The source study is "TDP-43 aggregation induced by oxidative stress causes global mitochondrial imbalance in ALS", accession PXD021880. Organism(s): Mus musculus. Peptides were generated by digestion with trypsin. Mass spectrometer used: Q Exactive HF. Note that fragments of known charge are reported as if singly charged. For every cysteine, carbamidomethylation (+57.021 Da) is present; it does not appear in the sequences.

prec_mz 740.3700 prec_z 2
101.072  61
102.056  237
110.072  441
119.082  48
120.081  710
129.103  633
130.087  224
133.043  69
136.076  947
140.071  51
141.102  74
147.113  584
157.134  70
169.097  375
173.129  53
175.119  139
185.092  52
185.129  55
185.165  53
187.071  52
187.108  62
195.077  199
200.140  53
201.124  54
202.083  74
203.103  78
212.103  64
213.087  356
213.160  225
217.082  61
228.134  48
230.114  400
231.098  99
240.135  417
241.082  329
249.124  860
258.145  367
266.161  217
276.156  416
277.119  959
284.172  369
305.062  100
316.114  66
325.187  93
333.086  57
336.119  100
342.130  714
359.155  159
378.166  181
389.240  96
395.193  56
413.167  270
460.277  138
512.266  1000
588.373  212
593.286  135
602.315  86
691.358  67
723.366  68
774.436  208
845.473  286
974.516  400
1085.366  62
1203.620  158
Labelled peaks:
147.113  y1 +K
276.156  y2 +E
389.240  y3 +I
460.277  y4 +A
588.373  y5 +K
774.436  y7 +AD
845.473  y8 +A
974.516  y9 +E
1203.620  y11 +TQ
602.315  y11++
277.119  b2 +FE
378.166  b3 +T
129.103  y1-H2O
130.087  y1-NH3
258.145  y2-H2O
249.124  a2
359.155  int. ETQ
101.072  Imm-Q
102.056  Imm-E
120.081  Imm-F
Potential peptides:
* FETQEAADKAIEK, probability 99%
Chemical formula: C64H102N16O24; Mass error: +0.1 ppm; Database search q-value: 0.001; Source protein: Polyadenylate-binding protein (Pabpc4, Q6PHQ9); Protein positions: 145-157; Neutral mass: 1478.725 Da; Peptide ends: one end was not made by the enzyme